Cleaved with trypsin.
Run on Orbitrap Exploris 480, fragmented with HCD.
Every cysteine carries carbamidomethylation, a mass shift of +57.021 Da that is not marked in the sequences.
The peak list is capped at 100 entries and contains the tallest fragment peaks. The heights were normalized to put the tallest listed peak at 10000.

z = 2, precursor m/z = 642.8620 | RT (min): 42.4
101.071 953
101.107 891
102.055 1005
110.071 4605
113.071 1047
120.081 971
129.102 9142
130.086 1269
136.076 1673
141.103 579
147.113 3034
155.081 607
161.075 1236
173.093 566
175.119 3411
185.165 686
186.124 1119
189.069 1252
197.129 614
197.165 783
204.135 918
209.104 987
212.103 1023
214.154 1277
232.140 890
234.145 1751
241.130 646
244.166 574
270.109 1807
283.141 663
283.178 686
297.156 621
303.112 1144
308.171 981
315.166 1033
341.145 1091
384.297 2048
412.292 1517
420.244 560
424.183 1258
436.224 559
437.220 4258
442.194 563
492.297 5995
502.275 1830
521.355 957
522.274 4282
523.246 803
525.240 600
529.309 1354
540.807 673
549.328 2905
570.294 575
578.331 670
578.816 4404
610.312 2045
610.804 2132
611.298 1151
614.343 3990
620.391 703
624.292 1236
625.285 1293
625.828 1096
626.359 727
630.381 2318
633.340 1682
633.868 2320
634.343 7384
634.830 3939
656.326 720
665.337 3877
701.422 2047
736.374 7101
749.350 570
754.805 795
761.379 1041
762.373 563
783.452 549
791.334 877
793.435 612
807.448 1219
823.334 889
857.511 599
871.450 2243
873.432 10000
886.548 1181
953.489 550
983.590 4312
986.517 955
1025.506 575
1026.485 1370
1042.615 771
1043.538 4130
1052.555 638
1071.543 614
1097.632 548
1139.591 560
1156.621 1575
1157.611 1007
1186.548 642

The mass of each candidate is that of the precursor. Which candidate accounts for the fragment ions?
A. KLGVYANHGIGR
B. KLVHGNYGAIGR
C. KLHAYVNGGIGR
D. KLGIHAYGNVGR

D (KLGIHAYGNVGR). The b and y ion matches total 7 for A, 6 for B, 6 for C and 15 for D.

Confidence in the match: 99%
Fragment assignments: y8+ = 873.43, precursor-NH3++ = 634.34, y7+ = 736.37, immonium H = 110.07, y11++ = 578.82, y10++ = 522.27, y8++ = 437.22, y10+ = 1043.54, y6+ = 665.34, y1+ = 175.12, a4+ = 384.30, y5+ = 502.28, immonium Y = 136.08, y11+ = 1156.62, b4+ = 412.29, internal GIH = 308.17, y9+ = 986.52, a1+ = 101.11, y2+ = 232.14, b6+ = 620.39, y11-NH3+ = 1139.59, b7+ = 783.45
Apparently also in the isolation window: GMNPGKAPLSVSK, 2+, precursor 643.35. Ions: y1+ = 147.11, b2+ = 189.07, y2+ = 234.15, b3+ = 303.11, y4+ = 420.24, y6+ = 630.38, y7+ = 701.42, b10+ = 953.49, y10+ = 983.59, b11+ = 1052.56, y11+ = 1097.63